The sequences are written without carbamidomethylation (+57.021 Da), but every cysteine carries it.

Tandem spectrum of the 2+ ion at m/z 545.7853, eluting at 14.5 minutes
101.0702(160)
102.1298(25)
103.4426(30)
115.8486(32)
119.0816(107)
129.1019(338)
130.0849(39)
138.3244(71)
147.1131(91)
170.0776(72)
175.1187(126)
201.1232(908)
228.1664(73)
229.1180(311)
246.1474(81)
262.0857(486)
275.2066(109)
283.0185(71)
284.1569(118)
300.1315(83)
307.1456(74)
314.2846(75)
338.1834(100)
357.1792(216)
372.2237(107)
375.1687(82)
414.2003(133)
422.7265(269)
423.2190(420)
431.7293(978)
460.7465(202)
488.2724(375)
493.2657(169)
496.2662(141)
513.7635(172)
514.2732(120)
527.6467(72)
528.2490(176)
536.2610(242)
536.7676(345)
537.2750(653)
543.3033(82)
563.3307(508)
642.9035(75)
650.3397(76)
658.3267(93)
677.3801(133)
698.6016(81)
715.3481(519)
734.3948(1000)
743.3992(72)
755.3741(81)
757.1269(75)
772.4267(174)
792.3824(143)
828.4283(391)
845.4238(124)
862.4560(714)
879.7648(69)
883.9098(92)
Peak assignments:
y1	175.1187
y2	338.1834
y4	563.3307
y5	677.3801
y6	734.3948
y7	862.4560
y7 2+	431.7293
y8 2+	488.2724
b2	229.1180
b3	357.1792
b4	414.2003
b5	528.2490
y7-NH3	845.4238
y7-NH3 2+	423.2190
a2	201.1232
prec-NH3 2+	537.2750
int. QGN	300.1315
Imm-Q	101.0702
Match: DIQGNPKYR
Match probability: 99%
Could also be: none found
Modifications: none
Elemental formula: C47H75N15O15
Calculated mass: 1089.5567 Da
Bonds covered: 7 of 8
Order not shown by the fragments: P6-K7

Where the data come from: The sample: run type: standard. The fragmentation method was HCD. Source: synthetic peptides.